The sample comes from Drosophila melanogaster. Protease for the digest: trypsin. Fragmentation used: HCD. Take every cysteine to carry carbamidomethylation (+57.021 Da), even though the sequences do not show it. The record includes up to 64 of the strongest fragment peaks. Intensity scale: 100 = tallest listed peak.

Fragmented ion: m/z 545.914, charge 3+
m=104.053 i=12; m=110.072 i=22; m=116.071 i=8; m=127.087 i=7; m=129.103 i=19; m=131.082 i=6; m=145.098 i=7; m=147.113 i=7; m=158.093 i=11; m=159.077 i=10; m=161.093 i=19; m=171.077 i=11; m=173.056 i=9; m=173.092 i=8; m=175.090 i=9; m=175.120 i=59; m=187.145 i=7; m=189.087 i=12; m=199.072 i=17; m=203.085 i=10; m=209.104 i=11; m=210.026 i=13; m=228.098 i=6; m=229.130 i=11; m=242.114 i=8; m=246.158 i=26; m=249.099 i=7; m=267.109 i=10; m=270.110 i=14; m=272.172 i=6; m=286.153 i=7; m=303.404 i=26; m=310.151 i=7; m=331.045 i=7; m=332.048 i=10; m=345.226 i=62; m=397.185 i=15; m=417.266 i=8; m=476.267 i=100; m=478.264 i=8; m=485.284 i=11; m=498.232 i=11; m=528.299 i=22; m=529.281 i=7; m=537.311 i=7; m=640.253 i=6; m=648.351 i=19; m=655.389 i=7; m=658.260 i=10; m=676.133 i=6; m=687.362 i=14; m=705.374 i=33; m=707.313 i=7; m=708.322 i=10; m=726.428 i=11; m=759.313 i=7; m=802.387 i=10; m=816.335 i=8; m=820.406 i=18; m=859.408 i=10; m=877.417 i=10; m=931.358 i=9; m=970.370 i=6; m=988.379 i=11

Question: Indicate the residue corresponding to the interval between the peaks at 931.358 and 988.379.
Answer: They sit 57.021 apart, and that matches glycine (G) (residue mass 57.021).

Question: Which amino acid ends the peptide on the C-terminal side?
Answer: Arginine (R).

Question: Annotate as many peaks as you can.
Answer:
175.120  y1
246.158  y2
345.226  y3
476.267  y4
648.351  y6
705.374  y7
820.406  y8
877.417  y9
189.087  b2
397.185  b4
498.232  b5
658.260  b6
759.313  b7
816.335  b8
931.358  b9
988.379  b10
158.093  y1-NH3
229.130  y2-NH3
687.362  y7-H2O
802.387  y8-H2O
859.408  y9-H2O
171.077  b2-H2O
242.114  b3-H2O
640.253  b6-H2O
970.370  b10-H2O
161.093  a2
131.082  int SA-CO
145.098  int TA-CO
159.077  int SA
173.056  int GD
173.092  int TA
175.090  int AM-CO
203.085  int AM
209.104  int AH
310.151  int AHT
104.053  M immonium
110.072  H immonium

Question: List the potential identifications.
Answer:
1. TSAHTCTGDGTAMVAR | 99%

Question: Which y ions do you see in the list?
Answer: y1, y2, y3, y4, y6, y7, y8 and y9.